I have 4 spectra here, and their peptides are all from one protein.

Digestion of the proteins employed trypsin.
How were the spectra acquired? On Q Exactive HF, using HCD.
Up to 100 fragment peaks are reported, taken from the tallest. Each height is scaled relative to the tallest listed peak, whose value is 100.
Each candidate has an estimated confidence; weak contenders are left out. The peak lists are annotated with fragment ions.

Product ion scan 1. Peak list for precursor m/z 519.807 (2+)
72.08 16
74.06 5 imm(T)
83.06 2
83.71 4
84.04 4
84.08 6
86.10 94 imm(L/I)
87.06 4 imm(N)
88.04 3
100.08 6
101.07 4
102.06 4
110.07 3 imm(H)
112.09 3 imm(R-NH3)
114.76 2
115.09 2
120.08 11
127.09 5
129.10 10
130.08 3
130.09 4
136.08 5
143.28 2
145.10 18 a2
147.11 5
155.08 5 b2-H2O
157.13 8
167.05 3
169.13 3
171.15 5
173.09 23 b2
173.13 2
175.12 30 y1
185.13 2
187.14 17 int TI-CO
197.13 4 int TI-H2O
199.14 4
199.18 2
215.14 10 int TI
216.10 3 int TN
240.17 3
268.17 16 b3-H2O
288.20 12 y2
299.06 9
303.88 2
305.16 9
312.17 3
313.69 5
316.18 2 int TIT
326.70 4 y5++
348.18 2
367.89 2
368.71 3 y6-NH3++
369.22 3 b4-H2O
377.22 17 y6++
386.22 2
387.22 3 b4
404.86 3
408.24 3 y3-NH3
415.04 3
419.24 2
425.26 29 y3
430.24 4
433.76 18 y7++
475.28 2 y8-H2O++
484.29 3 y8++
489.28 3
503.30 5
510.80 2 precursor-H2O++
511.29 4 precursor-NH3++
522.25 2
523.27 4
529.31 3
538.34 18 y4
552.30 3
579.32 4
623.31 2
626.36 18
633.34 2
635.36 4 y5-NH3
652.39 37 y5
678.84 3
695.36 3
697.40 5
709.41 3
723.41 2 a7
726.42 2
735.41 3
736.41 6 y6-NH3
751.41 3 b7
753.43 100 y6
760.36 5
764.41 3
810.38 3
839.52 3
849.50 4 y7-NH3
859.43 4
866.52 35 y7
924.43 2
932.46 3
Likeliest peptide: ATITNIHLR
Conf.: secure, 99%

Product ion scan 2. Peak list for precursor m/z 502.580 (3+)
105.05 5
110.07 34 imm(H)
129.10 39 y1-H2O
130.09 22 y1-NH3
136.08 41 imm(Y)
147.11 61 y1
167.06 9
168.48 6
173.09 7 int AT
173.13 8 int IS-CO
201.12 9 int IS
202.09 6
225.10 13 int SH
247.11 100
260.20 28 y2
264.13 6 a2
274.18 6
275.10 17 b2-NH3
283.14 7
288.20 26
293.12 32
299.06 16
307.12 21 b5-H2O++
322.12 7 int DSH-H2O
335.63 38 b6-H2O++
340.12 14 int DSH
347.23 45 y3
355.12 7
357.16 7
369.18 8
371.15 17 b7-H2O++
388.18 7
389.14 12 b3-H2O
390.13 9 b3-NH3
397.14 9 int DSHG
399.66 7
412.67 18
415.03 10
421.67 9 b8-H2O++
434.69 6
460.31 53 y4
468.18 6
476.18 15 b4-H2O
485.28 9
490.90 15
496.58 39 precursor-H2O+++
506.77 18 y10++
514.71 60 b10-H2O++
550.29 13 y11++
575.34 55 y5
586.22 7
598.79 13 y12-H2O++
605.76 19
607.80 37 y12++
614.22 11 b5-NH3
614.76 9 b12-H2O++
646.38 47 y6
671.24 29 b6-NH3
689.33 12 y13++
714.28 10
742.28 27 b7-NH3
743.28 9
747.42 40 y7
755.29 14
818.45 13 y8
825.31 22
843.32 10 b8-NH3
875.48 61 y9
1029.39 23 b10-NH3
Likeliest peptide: QYDSHGATADISLK
Conf.: secure, 99%

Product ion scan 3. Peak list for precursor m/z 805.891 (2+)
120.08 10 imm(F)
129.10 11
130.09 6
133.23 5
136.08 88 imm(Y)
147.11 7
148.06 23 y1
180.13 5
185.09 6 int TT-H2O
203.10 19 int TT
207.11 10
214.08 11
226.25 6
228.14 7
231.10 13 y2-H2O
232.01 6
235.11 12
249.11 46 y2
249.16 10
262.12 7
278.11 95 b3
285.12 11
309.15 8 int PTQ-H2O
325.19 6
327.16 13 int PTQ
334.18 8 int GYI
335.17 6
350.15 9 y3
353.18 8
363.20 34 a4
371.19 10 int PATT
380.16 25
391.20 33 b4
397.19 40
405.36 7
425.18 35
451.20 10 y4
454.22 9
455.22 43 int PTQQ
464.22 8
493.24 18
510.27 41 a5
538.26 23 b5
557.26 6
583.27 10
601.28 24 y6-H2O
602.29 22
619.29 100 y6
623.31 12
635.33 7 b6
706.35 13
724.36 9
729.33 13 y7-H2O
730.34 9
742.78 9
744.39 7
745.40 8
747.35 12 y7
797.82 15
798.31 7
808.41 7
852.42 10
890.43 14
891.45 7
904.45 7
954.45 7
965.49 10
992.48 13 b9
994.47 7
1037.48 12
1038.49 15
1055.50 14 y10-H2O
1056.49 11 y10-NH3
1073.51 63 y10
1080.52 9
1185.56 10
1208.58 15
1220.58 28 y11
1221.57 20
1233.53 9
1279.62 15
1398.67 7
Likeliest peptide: GGYIFPTQQPATTTE
Conf.: secure, 99%

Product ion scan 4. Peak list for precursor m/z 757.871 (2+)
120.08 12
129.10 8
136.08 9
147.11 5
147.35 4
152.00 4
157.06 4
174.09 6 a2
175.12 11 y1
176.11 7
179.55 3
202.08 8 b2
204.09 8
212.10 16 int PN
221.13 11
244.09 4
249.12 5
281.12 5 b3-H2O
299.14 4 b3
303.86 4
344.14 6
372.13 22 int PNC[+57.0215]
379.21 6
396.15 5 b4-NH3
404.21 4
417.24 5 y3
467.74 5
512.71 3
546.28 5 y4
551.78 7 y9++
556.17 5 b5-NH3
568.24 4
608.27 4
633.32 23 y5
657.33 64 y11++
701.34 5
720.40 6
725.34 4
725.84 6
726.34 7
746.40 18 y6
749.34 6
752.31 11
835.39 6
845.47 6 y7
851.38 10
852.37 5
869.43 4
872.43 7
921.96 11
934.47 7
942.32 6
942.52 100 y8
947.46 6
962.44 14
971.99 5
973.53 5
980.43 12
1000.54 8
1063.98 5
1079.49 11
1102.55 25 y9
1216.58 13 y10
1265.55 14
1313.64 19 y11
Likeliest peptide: NSPNC[+57.0215]PVLSELER
Conf.: secure, 99%

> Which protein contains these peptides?
Sucrase-isomaltase, intestinal (Mgam, A0A571BF69, Mus musculus).